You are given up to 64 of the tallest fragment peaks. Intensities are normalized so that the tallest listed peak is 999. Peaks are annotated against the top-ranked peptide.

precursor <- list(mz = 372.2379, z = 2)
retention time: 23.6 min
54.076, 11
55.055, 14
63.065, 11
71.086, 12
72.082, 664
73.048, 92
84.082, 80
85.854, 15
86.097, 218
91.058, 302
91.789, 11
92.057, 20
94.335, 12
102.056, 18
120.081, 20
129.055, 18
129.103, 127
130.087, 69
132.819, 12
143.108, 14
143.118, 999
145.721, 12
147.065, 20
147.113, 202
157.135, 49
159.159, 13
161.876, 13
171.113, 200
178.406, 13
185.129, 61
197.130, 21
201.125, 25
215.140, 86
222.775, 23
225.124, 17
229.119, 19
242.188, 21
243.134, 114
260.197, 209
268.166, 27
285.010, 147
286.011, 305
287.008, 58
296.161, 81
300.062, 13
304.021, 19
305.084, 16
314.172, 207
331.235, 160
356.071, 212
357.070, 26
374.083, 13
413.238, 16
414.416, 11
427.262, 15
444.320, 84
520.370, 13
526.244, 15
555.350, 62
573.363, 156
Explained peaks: 147.113 -> y1, 260.197 -> y2, 331.235 -> y3, 444.320 -> y4, 573.363 -> y5, 171.113 -> b2, 413.238 -> b4, 129.103 -> y1-H2O, 130.087 -> y1-NH3, 242.188 -> y2-H2O, 555.350 -> y5-H2O, 143.118 -> a2, 157.135 -> int(LA-CO), 185.129 -> int(LA), 201.125 -> int(VE-CO), 215.140 -> int(EL-CO), 225.124 -> int(EL-H2O), 229.119 -> int(VE), 243.134 -> int(EL), 296.161 -> int(ELA-H2O), 314.172 -> int(ELA), 72.082 -> Imm-V, 84.082 -> Imm-K-NH3, 86.097 -> Imm-L/I, 102.056 -> Imm-E
Suggested sequence: AVELALK (secure)
Modified residues: none | Elemental formula: C34H62N8O10 | Bond coverage: 5 of 6 | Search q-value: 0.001 | Order not shown by the fragments: A1-V2

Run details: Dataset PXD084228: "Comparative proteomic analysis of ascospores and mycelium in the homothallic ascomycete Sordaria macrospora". The sample was taken from Sordaria macrospora. The peptides result from digestion with trypsin. Fragment spectra were generated by HCD and measured on Q Exactive HF.